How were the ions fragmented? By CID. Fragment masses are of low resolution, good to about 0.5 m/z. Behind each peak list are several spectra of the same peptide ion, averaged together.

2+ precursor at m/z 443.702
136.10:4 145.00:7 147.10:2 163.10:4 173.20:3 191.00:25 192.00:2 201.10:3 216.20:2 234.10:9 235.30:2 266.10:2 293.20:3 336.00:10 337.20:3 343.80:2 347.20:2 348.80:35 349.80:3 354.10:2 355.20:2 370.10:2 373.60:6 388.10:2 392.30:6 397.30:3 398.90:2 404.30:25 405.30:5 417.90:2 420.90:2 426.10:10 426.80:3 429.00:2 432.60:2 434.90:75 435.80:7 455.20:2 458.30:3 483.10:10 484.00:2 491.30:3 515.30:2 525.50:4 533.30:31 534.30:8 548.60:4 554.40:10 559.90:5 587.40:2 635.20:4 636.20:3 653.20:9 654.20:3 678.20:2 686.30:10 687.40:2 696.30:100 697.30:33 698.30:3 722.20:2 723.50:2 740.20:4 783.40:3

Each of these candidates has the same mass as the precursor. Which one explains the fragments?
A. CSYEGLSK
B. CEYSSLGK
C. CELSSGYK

A

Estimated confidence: very high
Ions assigned: y1+ = 147.10 | y2+ = 234.10 | y3+ = 347.20 | y4+ = 404.30 | y5+ = 533.30 | y6+ = 696.30 | y6++ = 348.80 | y7+ = 783.40 | y7++ = 392.30 | b2+ = 191.00 | b3+ = 354.10 | b4+ = 483.10 | b6+ = 653.20 | b7+ = 740.20 | b3-H2O+ = 336.00 | b6-H2O+ = 635.20 | b7-H2O+ = 722.20 | a2+ = 163.10 | parent-H2O++ = 434.90 | immonium Y = 136.10 | y4+ 13C = 405.30 | b4+ 13C = 484.00 | y5+ 13C = 534.30 | b6+ 13C = 654.20 | y6+ 13C = 697.30